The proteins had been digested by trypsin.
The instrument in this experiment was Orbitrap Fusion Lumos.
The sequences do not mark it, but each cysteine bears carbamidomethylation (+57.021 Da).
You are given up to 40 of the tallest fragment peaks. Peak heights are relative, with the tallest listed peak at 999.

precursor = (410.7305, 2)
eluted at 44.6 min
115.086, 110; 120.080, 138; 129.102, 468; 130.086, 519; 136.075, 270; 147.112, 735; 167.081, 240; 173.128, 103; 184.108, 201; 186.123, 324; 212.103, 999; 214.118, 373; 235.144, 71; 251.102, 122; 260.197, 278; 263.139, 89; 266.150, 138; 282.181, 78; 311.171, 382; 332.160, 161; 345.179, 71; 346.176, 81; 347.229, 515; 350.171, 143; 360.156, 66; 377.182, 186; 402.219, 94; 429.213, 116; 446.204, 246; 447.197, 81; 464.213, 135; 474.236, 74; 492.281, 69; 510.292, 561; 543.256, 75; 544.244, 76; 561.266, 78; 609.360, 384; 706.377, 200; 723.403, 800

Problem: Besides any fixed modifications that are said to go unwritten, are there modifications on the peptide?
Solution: No, nothing to report.

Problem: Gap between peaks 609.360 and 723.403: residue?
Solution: Taking the difference yields 114.043, in agreement with asparagine (N), residue mass 114.043.

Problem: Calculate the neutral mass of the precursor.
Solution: In daltons, 819.446, from (m/z − 1.00728) × 2.

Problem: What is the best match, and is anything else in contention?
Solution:
  PNVYSIK	near certain

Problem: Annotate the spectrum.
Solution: 129.102 is y(1)-H2O, 130.086 is y(1)-NH3, 136.075 is imm. Y, 147.112 is y(1), 184.108 is a(2), 186.123 is internal NV-CO, 212.103 is b(2), 214.118 is internal NV, 235.144 is internal VY-CO, 251.102 is internal YS, 260.197 is y(2), 263.139 is internal VY, 311.171 is b(3), 332.160 is internal VYS-H2O, 347.229 is y(3), 350.171 is internal VYS, 377.182 is internal NVY, 402.219 is parent-NH3++, 464.213 is internal NVYS, 474.236 is b(4), 492.281 is y(4)-H2O, 510.292 is y(4), 543.256 is b(5)-H2O, 544.244 is b(5)-NH3, 561.266 is b(5), 609.360 is y(5), 706.377 is y(6)-NH3, 723.403 is y(6)

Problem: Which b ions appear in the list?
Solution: b2, b3, b4 and b5.